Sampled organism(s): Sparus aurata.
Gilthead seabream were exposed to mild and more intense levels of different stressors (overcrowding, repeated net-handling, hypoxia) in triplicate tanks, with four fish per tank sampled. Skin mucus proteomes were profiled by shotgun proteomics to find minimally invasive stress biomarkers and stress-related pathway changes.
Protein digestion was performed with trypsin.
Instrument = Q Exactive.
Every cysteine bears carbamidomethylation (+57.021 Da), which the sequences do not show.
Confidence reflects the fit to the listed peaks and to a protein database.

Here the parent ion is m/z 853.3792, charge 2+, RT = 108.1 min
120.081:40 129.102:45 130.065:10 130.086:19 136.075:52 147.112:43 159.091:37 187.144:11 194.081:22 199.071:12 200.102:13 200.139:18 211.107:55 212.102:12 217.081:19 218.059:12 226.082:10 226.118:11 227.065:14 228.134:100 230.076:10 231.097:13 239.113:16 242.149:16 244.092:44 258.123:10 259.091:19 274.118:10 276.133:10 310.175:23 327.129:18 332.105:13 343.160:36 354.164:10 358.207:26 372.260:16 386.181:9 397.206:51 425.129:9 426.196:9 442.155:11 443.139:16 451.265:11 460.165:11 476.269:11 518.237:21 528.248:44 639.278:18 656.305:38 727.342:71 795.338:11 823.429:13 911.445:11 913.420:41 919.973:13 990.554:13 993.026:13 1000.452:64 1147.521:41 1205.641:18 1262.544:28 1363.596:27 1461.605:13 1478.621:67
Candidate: VQDTDFSWAQMSYK [very strong]
Bond coverage: 12 of 13
Source protein: Fc gamma binding protein (FCGBP, A0A671TVG4)
Observed mass: 1704.744 Da
Peak labels:
  120.081 imm(F)
  129.102 y1-H2O
  130.086 y1-NH3
  136.075 imm(Y)
  147.112 y1
  159.091 imm(W)
  199.071 internal-DT-H2O
  200.102 internal-AQ
  200.139 a2
  211.107 b2-NH3
  217.081 internal-DT
  228.134 b2
  244.092 internal-QD
  258.123 internal-WA
  274.118 internal-SW
  310.175 y2
  332.105 internal-DTD
  343.160 b3
  386.181 internal-WAQ
  397.206 y3
  426.196 b4-H2O
  460.165 internal-QDTD
  528.248 y4
  639.278 y5-NH3
  656.305 y5
  727.342 y6
  913.420 y7
  1000.452 y8
  1147.521 y9
  1262.544 y10
  1363.596 y11
  1461.605 y12-NH3
  1478.621 y12